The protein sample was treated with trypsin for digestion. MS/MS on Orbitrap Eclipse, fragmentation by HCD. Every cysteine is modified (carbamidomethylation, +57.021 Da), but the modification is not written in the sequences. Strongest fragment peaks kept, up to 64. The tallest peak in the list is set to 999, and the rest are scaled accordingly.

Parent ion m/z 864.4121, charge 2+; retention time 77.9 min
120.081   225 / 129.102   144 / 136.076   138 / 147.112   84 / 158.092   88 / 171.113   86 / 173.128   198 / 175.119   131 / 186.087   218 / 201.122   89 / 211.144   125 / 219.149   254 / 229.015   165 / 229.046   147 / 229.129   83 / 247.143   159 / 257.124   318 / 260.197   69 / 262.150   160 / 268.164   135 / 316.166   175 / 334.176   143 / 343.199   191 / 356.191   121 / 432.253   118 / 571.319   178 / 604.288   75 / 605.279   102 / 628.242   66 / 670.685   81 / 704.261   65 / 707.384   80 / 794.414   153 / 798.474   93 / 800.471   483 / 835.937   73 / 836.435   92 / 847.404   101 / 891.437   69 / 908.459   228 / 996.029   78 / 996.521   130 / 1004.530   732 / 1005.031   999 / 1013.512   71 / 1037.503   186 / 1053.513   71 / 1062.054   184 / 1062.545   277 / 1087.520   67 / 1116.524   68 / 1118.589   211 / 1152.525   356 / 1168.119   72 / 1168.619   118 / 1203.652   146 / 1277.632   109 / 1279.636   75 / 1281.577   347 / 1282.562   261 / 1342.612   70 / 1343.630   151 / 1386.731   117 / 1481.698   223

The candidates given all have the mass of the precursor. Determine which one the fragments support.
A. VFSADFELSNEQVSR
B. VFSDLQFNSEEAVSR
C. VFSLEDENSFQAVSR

VFSLEDENSFQAVSR, listed as C. Matched b and y ions by option: 5 for A, 7 for B and 12 for C.

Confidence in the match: 0.99
Matched peaks: y1 +R = 175.119, y2 +S = 262.150, y4 +AV = 432.253, y6 +FQ = 707.384, y7 +S = 794.414, y8 +N = 908.459, y9 +E = 1037.503, y10 +D = 1152.525, y11 +E = 1281.577, y13 +SL = 1481.698, b2 +VF = 247.143, b3 +S = 334.176, y1-17 = 158.092, y8-17 = 891.437, b3-18 = 316.166, a2 = 219.149, immonium F = 120.081